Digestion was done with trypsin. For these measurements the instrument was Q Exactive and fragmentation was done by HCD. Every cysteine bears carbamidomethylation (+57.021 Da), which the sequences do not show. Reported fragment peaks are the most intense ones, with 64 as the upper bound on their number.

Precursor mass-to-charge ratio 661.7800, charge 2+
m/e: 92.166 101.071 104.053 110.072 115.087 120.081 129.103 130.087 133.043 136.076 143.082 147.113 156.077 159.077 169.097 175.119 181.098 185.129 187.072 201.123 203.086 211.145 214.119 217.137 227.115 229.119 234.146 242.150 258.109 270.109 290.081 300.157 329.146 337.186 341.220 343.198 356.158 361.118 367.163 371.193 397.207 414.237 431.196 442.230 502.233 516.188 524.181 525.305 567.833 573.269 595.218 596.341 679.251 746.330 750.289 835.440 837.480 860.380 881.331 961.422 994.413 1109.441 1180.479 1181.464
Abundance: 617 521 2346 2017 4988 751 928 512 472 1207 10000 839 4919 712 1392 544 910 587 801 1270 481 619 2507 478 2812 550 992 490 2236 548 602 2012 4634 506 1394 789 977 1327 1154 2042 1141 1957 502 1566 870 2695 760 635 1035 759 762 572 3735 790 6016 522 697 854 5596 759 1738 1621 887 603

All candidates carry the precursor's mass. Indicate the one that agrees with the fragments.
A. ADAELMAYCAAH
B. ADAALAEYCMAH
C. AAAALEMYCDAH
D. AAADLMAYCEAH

Answer: D
b and y ion matches: 4 for A, 8 for B, 6 for C and 15 for D.

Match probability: 0.99
Fragment assignments: imm M = 104.053 | imm H = 110.072 | a2 = 115.087 | imm C(cam) = 133.043 | imm Y = 136.076 | b2 = 143.082 | y1 = 156.077 | AD-CO internal = 159.077 | AD internal = 187.072 | DL-CO internal = 201.123 | MA internal = 203.086 | b3 = 214.119 | y2 = 227.115 | DL internal = 229.119 | AAD internal = 258.109 | CE internal = 290.081 | ADL internal = 300.157 | b4 = 329.146 | y3 = 356.158 | CEA internal = 361.118 | AADL internal = 371.193 | a5 = 414.237 | ADLM internal = 431.196 | b5 = 442.230 | y4 = 516.188 | AYCE internal = 524.181 | b6 = 573.269 | y5 = 679.251 | y6 = 750.289 | y7 = 881.331 | y8 = 994.413 | y9 = 1109.441 | y10 = 1180.479